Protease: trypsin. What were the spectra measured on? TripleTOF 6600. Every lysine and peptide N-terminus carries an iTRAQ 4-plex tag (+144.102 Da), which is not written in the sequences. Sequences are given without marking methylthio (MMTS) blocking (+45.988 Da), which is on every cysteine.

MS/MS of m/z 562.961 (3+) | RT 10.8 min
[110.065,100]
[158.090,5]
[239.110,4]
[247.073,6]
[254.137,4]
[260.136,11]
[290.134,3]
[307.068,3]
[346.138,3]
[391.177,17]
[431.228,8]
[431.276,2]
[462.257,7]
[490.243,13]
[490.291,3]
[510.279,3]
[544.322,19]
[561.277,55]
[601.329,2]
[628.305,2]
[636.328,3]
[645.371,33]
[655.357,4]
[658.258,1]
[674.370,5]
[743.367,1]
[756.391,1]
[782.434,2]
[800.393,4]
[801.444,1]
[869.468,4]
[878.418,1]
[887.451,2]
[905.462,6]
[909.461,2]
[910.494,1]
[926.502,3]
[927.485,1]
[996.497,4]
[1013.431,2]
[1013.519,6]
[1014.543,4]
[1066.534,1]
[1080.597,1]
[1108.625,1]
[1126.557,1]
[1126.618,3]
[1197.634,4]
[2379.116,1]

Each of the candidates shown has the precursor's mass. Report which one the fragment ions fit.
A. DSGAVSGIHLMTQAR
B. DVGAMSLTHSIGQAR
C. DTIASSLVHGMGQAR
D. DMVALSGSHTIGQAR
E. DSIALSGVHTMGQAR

D

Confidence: 0.99
Peak identities: 158.090 -> y1-NH3, 260.136 -> b1, 391.177 -> b2, 431.228 -> y4, 462.257 -> a3, 490.243 -> b3, 544.322 -> y5, 561.277 -> b4, 645.371 -> y6, 674.370 -> b5, 782.434 -> y7, 869.468 -> y8, 887.451 -> b8-H2O, 905.462 -> b8, 909.461 -> y9-NH3, 996.497 -> y10-NH3, 1013.519 -> y10, 1126.618 -> y11, 1197.634 -> y12